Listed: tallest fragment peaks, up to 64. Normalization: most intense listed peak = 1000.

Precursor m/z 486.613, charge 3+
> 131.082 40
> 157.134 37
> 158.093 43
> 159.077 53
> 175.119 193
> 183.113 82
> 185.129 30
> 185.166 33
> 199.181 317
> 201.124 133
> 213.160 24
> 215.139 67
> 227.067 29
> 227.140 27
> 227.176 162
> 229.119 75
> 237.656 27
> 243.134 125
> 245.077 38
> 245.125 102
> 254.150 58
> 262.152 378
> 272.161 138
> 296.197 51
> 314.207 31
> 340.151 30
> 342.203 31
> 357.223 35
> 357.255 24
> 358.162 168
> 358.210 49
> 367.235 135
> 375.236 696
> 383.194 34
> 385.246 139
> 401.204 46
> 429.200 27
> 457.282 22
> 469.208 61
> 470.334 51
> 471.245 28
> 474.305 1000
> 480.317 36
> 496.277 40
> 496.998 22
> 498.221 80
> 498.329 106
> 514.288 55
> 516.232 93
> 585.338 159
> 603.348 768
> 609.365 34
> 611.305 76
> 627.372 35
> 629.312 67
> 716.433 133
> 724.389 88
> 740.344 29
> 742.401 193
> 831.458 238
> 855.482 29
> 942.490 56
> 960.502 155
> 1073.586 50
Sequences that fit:
1) LLSALEDLEVLSR (99%)
PTMs: none
Chemical formula: C64H112N16O22
From protein: Mediator of RNA polymerase II transcription subunit 4 (MED4, Q9NPJ6)
Organism: Homo sapiens
Order taken from the database: none
Identified fragments: 175.119 is y1 +R; 262.152 is y2 +S; 375.236 is y3 +L; 474.305 is y4 +V; 237.656 is y4++; 603.348 is y5 +E; 716.433 is y6 +L; 831.458 is y7 +D; 960.502 is y8 +E; 1073.586 is y9 +L; 227.176 is b2 +LL; 314.207 is b3 +S; 385.246 is b4 +A; 498.329 is b5 +L; 627.372 is b6 +E; 742.401 is b7 +D; 855.482 is b8 +L; 158.093 is y1-NH3; 245.125 is y2-NH3; 357.223 is y3-H2O; 358.210 is y3-NH3; 457.282 is y4-NH3; 585.338 is y5-H2O; 942.490 is y8-H2O; 296.197 is b3-H2O; 367.235 is b4-H2O; 480.317 is b5-H2O; 609.365 is b6-H2O; 724.389 is b7-H2O; 199.181 is a2; 470.334 is a5; 131.082 is internal SA-CO; 157.134 is internal AL-CO; 159.077 is internal SA; 183.113 is internal LS-H2O; 185.129 is internal AL; 185.166 is internal VL-CO; 201.124 is internal LS; 213.160 is internal VL; 215.139 is internal LE-CO; 227.067 is internal ED-H2O; 229.119 is internal DL; 243.134 is internal LE; 245.077 is internal ED; 254.150 is internal LSA-H2O; 272.161 is internal LSA; 340.151 is internal LED-H2O; 342.203 is internal LEV; 358.162 is internal LED; 401.204 is internal SALE; 429.200 is internal ALED; 471.245 is internal LEDL

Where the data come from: The material is from Homo sapiens. The peptides result from digestion with trypsin. The technique used to fragment the peptides was HCD.